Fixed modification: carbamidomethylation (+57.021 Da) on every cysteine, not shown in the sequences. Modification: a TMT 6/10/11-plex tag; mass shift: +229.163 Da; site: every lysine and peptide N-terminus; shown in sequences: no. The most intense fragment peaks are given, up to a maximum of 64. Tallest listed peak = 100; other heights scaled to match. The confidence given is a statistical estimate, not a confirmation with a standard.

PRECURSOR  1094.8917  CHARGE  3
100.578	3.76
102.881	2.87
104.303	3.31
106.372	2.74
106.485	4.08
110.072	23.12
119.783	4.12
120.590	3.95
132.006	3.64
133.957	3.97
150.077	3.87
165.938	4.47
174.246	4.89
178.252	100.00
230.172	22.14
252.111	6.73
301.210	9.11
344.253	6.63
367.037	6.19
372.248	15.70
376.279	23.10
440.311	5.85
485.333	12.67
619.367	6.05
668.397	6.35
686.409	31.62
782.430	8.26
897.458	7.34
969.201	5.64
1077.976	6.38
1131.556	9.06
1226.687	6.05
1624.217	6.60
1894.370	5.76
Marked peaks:
376.279 → y_1
619.367 → y_3
782.430 → y_4
897.458 → y_5
1131.556 → y_7
301.210 → b_1
372.248 → b_2
485.333 → b_3
686.409 → b_5
668.397 → b_5-H2O
344.253 → a_2
252.111 → int(HN)
110.072 → immonium H
230.172 → cleaved tag
Suggested sequence: AAISNPATGVNAHNTTTATESFDYQDK (90%)
Modified residues: only the fixed ones
Chemical formula: C135[13C]8H222N36[15N]2O50
Calculated monoisotopic mass: 3281.6206 Da
Precursor error: +9.9 ppm
Intensity explained: 50%
Bonds covered: 9 of 26
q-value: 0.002
Source protein: LPXTG-motif cell wall anchor domain protein (Dhaf_4303, B8FUN8)
Location: 839-865
Neutral mass: 3281.653 Da
Order taken from the database: S4-N5, P6-E20, S21-F22, Q25-D26

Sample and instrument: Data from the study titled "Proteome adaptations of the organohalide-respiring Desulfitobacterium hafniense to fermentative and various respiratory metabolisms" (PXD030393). The sample is from Desulfitobacterium hafniense DCB-2. Sample details: strain: DCB-2; material: cells; extract: OFF-Gel peptide fraction; fraction: 03. Protease used: trypsin. Fragmentation was carried out by HCD, with Orbitrap Fusion Lumos as the instrument.